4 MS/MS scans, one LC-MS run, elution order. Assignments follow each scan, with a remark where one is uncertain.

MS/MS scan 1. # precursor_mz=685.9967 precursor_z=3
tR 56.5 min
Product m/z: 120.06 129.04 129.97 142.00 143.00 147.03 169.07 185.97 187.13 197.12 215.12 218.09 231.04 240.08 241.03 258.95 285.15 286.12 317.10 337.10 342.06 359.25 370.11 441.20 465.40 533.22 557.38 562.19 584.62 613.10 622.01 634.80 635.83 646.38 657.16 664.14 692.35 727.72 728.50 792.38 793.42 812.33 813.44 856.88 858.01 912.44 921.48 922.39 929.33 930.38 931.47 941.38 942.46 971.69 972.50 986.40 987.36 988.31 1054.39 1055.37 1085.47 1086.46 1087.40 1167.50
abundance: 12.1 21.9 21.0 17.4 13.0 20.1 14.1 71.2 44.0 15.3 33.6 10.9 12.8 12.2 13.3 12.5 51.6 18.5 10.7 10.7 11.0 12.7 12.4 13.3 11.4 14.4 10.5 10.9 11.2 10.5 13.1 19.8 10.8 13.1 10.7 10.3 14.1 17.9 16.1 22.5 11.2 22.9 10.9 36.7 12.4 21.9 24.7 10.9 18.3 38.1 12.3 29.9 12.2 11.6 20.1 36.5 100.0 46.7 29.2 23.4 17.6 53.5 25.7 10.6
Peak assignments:
y1 147.03
y2 218.09
y3 317.10
y7 812.33
y8 941.38
y9 1054.39
y10 1167.50
y11^2 634.80
y12^2 692.35
y13^2 727.72
y14^2 792.38
y15^2 856.88
y16^2 921.48
b2 215.12
y1-18 129.04
b2-18 197.12
y7+i 813.44
y8+i 942.46
y9+i 1055.37
Peptide: LTEEEADTILEGH[+57.0215]EDVAK (40%); or LTEEEADTILEGHE[+57.0215]DVAK (15%); or LTEEEADTILEGHED[+57.0215]VAK (15%)
Positional isomers that this scan does not fully resolve.

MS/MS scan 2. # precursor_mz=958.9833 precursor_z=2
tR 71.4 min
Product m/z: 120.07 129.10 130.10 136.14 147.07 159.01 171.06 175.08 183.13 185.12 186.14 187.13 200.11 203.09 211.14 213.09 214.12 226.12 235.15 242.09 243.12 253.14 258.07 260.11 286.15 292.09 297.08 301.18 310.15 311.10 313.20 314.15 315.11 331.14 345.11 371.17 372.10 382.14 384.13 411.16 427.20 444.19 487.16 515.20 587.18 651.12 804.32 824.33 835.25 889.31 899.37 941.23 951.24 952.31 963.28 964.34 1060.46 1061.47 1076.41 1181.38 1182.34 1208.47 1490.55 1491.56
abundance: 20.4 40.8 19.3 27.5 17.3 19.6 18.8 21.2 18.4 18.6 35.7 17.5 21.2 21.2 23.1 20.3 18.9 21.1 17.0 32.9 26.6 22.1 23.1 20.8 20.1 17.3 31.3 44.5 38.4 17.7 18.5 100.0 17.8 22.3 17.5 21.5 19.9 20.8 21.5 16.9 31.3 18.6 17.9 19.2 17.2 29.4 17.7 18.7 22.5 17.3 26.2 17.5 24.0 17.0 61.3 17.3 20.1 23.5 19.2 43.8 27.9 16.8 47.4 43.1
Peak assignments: nothing assigned
Peptide: not identified

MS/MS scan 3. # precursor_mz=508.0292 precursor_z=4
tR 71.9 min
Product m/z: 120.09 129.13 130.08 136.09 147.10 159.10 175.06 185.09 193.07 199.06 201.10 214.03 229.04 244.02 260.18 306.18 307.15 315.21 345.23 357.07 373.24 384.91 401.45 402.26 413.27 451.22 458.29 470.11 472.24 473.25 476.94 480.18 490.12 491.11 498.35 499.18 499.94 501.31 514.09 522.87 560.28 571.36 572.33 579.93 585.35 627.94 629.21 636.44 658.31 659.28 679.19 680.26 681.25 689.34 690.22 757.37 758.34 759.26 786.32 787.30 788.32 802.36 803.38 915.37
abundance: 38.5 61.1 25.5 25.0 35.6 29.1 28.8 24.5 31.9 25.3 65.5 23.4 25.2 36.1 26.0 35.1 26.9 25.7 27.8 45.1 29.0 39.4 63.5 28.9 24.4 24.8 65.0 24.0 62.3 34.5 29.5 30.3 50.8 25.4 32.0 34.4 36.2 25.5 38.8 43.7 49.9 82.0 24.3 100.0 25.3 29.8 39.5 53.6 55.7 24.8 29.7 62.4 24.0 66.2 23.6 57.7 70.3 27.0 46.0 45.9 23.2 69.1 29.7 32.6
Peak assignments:
y1 175.06
y3 473.25
y4 560.28
y5 689.34
y5^2 345.23
y6 802.36
y7 915.37
y8^2 522.87
y9^2 579.93
y10^2 636.44
b6 629.21
b6^2 315.21
a2 214.03
b7 or y12^2 758.34
y5+i 690.22
y6+i 803.38
Peptide: LKGTNDELNELLESLK[+57.0215]R (65%); or LKGTNDELNELLE[+57.0215]SLKR (5%)
Positional isomers that this scan does not fully resolve.

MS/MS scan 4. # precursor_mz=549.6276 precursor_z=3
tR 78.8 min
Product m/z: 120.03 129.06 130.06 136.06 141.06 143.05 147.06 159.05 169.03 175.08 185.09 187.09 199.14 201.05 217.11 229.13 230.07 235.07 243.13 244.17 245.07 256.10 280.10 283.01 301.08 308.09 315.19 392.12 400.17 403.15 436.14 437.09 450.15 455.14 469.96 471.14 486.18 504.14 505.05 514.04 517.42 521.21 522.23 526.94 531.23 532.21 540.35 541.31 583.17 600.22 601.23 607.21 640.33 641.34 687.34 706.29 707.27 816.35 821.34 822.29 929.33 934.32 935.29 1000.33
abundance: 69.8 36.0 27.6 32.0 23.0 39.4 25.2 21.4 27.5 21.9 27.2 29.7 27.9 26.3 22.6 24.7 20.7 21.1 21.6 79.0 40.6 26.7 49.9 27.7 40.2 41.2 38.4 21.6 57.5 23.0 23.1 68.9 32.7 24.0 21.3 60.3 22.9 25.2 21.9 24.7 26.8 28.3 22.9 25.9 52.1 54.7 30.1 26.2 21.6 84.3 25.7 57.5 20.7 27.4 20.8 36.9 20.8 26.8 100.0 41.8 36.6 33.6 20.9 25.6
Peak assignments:
y1 147.06
y2 244.17
y3 315.19
y5 607.21
y6 706.29
y7 821.34
y8 934.32
b3 301.08
b4 400.17
b6 600.22
b10^2 521.21
b3-18 283.01
b1 or y1-18 129.06
b5 or b9^2 471.14
imm(Y) 136.06
b6+i 601.23
y6+i 707.27
y7+i 822.29
y8+i 935.29
Peptide: [+57.0215]-ATAVAEILDVYEAPK (85%)
Error: +2.8 ppm

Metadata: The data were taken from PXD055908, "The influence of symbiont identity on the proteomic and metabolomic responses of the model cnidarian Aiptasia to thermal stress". Sample from Exaiptasia diaphana. Conditions of this sample: material: host tissue fraction (symbionts removed). Enzymatic digestion was performed using trypsin. Tandem mass spectra were obtained on Orbitrap Fusion Lumos by means of HCD fragmentation. MS2 resolution: low (0.5 m/z tolerance).